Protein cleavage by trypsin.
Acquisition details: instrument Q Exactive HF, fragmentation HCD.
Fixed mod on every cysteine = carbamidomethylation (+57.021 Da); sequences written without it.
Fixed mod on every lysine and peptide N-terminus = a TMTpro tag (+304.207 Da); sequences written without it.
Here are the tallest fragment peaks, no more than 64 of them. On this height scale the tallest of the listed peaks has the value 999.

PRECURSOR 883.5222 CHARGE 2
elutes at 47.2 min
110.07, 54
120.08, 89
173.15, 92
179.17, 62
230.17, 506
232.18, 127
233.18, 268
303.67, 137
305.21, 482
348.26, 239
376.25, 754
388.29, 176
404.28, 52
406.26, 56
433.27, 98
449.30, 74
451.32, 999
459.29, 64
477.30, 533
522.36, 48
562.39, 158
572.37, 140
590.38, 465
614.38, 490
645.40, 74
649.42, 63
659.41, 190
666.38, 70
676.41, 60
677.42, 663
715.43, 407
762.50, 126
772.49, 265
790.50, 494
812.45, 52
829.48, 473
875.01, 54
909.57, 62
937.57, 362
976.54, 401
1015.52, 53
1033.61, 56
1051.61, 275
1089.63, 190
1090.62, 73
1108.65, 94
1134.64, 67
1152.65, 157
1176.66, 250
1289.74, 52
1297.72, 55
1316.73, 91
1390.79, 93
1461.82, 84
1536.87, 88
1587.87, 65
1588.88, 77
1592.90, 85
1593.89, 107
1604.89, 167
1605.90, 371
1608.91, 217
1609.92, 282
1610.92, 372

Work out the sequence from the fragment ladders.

Precursor (2+) at m/z 883.5222: neutral mass 1765.030 Da.

In the y series, reading runs from the C-terminus and begins at water plus a proton (19.018):
y1 451.32: +432.30 = K(+304.21)
y2 614.38: +163.06 = Y
y3 715.43: +101.05 = T
y4 829.48: +114.05 = N
y5 976.54: +147.06 = F
y6 1089.63: +113.09 = L/I
y7 1176.66: +87.03 = S
y8 1289.74: +113.08 = L/I
y9 1390.79: +101.05 = T
From the last y ion up to MH+: 375.25 = A with the terminal +304.21

Stepping through the b ions from the N-terminus, beginning from a proton (1.007):
b1 376.25: +375.24 = A with the terminal +304.21
b2 477.30: +101.05 = T
b3 590.38: +113.08 = L/I
b4 677.42: +87.04 = S
b5 790.50: +113.08 = L/I
b6 937.57: +147.07 = F
b7 1051.61: +114.04 = N
b8 1152.65: +101.04 = T
From the final b ion to the whole peptide (MH+ minus water): 595.38 = a gap (could be K(+304.21) + Y, in either order)

The peptide that matches is ATLSLFNTYK, with a calculated mass of 1765.027 Da. Note that the steps do not separate L from I.

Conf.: secure
Assignments: 451.32 -> y1+; 614.38 -> y2+; 715.43 -> y3+; 829.48 -> y4+; 976.54 -> y5+; 1089.63 -> y6+; 1176.66 -> y7+; 1289.74 -> y8+; 1390.79 -> y9+; 376.25 -> b1+; 477.30 -> b2+; 590.38 -> b3+; 677.42 -> b4+; 790.50 -> b5+; 937.57 -> b6+; 1051.61 -> b7+; 1152.65 -> b8+; 812.45 -> y4-NH3+; 459.29 -> b2-H2O+; 572.37 -> b3-H2O+; 659.41 -> b4-H2O+; 772.49 -> b5-H2O+; 1033.61 -> b7-H2O+; 1134.64 -> b8-H2O+; 1297.72 -> b9-H2O+; 348.26 -> a1+; 449.30 -> a2+; 562.39 -> a3+; 649.42 -> a4+; 762.50 -> a5+; 909.57 -> a6+; 875.01 -> precursor-NH3++; 120.08 -> imm(F); 305.21 -> cleaved tag